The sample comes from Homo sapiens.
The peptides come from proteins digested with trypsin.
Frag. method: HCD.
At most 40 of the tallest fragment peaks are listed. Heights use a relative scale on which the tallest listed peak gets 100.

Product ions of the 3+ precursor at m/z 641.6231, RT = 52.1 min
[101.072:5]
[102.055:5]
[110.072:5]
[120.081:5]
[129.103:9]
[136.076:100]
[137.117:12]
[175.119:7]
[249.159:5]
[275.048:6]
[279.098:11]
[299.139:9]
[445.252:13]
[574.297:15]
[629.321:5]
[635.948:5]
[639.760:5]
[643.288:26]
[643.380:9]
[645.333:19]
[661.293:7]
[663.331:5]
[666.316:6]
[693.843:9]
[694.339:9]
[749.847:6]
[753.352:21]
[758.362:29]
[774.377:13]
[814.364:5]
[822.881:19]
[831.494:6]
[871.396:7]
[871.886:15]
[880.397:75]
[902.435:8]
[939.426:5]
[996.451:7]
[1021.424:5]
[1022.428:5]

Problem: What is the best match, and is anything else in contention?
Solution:
* YN[Deamidated]EEERAQQEAEAAQR | 0.99

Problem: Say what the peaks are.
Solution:
- y1, 175.119
- y4, 445.252
- y5, 574.297
- y6, 645.333
- y7, 774.377
- y8, 902.435
- y11²⁺, 629.321
- y12²⁺, 693.843
- y13²⁺, 758.362
- y14²⁺, 822.881
- y15²⁺, 880.397
- b2, 279.098
- b8, 1021.424
- y13-NH3²⁺, 749.847
- y14-NH3²⁺, 814.364
- y15-H2O²⁺, 871.396
- y15-NH3²⁺, 871.886
- parent-NH3³⁺, 635.948
- imm. Q, 101.072
- imm. E, 102.055
- imm. Y, 136.076
- y12²⁺ M+1, 694.339
- b8 M+1, 1022.428

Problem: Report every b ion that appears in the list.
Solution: b2 and b8.

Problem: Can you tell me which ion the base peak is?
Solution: m/z 136.076 is labelled imm. Y, which refers to the immonium ion of tyrosine.

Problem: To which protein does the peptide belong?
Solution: Tubulin-folding cofactor B (TBCB, Q99426), residues 133 to 148.

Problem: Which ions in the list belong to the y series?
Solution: y1, y4, y5, y6, y7, y8, y11, y12, y13, y14 and y15.